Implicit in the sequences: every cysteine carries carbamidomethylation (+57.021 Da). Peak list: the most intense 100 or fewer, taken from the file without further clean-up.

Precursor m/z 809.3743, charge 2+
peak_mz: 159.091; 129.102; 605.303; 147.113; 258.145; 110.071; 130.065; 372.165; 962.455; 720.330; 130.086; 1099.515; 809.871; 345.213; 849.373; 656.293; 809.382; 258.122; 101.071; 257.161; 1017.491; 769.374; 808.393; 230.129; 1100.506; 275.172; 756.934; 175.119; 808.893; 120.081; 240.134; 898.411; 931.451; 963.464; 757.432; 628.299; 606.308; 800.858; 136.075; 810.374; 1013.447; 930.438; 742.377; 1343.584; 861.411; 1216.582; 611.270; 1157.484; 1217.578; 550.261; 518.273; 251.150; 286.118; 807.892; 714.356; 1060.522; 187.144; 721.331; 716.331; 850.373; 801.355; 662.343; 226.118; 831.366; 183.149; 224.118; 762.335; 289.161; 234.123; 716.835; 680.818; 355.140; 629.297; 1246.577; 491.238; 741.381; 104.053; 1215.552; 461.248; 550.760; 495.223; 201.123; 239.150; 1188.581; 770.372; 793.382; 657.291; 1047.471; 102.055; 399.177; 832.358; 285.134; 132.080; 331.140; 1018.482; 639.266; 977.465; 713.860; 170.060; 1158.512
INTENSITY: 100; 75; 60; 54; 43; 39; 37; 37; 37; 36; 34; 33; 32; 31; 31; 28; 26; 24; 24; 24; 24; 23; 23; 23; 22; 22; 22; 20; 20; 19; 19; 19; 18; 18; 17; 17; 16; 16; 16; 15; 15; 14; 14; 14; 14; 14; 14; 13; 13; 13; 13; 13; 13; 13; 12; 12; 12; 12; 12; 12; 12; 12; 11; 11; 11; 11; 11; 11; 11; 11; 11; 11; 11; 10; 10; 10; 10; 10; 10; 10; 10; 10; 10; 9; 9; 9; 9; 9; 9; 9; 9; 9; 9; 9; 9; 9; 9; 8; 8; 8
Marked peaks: 147.113 [y1 +K]; 275.172 [y2 +Q]; 461.248 [y3 +W]; 518.273 [y4 +G]; 605.303 [y5 +S]; 720.330 [y6 +N(deam)]; 849.373 [y7 +E]; 962.455 [y8 +L]; 1099.515 [y9 +H]; 550.261 [y9++]; 1246.577 [y10 +F]; 680.818 [y11++ +N]; 716.331 [y12++ +A]; 258.122 [b2 +WA]; 372.165 [b3 +N]; 656.293 [b5 +FH]; 769.374 [b6 +L]; 898.411 [b7 +E]; 1013.447 [b8 +N(deam)]; 1157.484 [b10 +SG]; 1343.584 [b11 +W]; 129.102 [y1-H2O]; 130.086 [y1-NH3]; 257.161 [y2-H2O]; 258.145 [y2-NH3]; 831.366 [y7-H2O]; 832.358 [y7-NH3]; 355.140 [b3-NH3]; 639.266 [b5-NH3]; 230.129 [a2]; 628.299 [a5]; 741.381 [a6]; 800.858 [precursor-NH3++]; 251.150 [HL internal]; 285.134 [FH internal]; 331.140 [SGW internal]; 399.177 [NFH internal]; 495.223 [HLEN(deam) internal]; 101.071 [imm Q]; 102.055 [imm E]; 110.071 [imm H]; 120.081 [imm F]; 159.091 [imm W]; 550.760 [y9++ M+1]; 606.308 [y5 M+1]; 629.297 [a5 M+1]; 657.291 [b5 M+1]; 716.835 [y12++ M+1]; 721.331 [y6 M+1]; 770.372 [b6 M+1]; 801.355 [precursor-NH3++ M+1]; 850.373 [y7 M+1]; 963.464 [y8 M+1]
Possible identities:
1. WANFHLEN(deam)SGWQK | 0.99
Formula: C75H100N20O21; Calculated monoisotopic mass: 1616.7372 Da; Precursor mass error: -1.9 ppm; Protein match: Plastin-3 (PLS3, P13797); Location: 276-288; Species: Homo sapiens; Neutral mass: 1616.734 Da; Order not shown by the fragments: none

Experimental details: The sample originates from Homo sapiens. Conditions of this sample: run type: fraction series; strain: HCCLM3; material: cells; health: hepatocellular carcinoma; method: Q Exactive, data-dependent LC-MS/MS. Fragmentation by HCD.